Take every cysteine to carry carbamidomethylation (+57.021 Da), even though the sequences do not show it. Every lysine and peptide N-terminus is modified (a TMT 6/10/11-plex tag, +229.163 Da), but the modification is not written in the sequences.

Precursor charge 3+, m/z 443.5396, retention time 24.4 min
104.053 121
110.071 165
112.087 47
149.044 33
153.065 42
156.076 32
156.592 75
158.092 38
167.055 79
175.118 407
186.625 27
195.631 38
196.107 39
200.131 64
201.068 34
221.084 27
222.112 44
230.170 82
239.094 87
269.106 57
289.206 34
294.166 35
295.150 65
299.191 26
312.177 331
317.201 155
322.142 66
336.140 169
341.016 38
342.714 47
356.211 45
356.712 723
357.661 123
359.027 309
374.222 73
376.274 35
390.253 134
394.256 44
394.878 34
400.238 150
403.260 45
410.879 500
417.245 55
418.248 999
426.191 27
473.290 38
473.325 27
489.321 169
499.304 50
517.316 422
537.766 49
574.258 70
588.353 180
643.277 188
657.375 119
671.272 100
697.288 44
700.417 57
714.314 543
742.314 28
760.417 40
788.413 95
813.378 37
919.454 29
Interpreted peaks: 104.053 -> immonium M | 110.071 -> immonium H | 112.087 -> immonium R-NH3 | 156.592 -> y2^2 | 158.092 -> y1-NH3 | 175.118 -> y1 | 222.112 -> y3^2 | 230.170 -> intact tag | 269.106 -> int(MH) | 289.206 -> a1 | 294.166 -> y2-H2O | 295.150 -> y2-NH3 | 312.177 -> y2 | 317.201 -> b1 | 322.142 -> y5-H3PO4^2 | 357.661 -> y6-H3PO4^2 | 390.253 -> a2 | 400.238 -> b2-H2O | 410.879 -> prec-H3PO4^3 | 418.248 -> b2 | 426.191 -> y3-NH3 | 489.321 -> a3 | 499.304 -> b3-H2O | 517.316 -> b3 | 574.258 -> y4 | 588.353 -> b4 | 643.277 -> y5-H3PO4 | 657.375 -> b5-H3PO4 | 714.314 -> y6-H3PO4 | 788.413 -> b6-H3PO4 | 813.378 -> y7-H3PO4 | 919.454 -> b7-H3PO4
Proposed peptide: STVAS[+79.9663]MMHR [99%]
Mods: phosphorylation on S5; Molecular formula: C48[13C]4H91N15[15N]O18PS2; Monoisotopic mass: 1327.5981 Da; Precursor mass error: -0.8 ppm; Share of listed intensity explained: 69%; Cleavages seen: 8 of 8; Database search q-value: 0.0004; Precursor neutral mass: 1327.597 Da

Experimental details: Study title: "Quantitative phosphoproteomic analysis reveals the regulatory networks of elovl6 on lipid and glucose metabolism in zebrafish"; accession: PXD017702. Taxonomy: Danio rerio. Sample conditions: material: liver; extract: IMAC phosphopeptide enrichment; tmt mix: wild type and elovl6 knockout livers. The protease used was trypsin. MS/MS on Q Exactive Plus, fragmentation by HCD.